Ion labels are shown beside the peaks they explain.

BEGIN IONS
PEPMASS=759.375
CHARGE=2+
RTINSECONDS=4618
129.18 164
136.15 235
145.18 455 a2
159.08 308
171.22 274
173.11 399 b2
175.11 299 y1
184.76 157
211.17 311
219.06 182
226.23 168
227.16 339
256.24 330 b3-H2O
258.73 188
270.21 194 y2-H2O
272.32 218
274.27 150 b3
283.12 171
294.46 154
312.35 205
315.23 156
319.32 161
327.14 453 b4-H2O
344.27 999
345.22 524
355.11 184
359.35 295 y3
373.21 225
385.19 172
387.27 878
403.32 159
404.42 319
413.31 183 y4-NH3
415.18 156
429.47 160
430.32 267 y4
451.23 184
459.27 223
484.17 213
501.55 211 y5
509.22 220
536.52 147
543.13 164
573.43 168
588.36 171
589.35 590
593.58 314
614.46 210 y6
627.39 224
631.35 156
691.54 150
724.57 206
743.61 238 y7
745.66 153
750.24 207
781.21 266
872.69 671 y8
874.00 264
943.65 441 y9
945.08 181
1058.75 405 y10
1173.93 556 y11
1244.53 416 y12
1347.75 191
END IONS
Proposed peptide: TATADDAEELAAAIR [confident, 99%]
Molecular formula: C62H104N18O26 | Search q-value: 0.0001 | Source protein: Triosephosphate isomerase (tpiA, Q9RUP5) | Residues: 171-185 | Organism: Deinococcus radiodurans | Precursor neutral mass: 1516.735 Da | Stretches of unproven order: T1-A2, A13-I14

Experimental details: Source organism: Deinococcus radiodurans R1 = ATCC 13939 = DSM 20539. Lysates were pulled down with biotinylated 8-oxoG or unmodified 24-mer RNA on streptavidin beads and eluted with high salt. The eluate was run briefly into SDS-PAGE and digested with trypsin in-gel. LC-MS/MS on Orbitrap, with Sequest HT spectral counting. Sample conditions: strain: R1 (ATCC 13939); material: whole-cell lysate; genotype: wild type; treatment: 8-oxoG-modified RNA bait; medium: TGY; time: harvested at OD600 0.8; extract: RNA affinity pull-down eluate. Proteolysis was carried out with trypsin. MS/MS fragmentation: HCD. The fragment scans are low resolution (about ±0.5 m/z).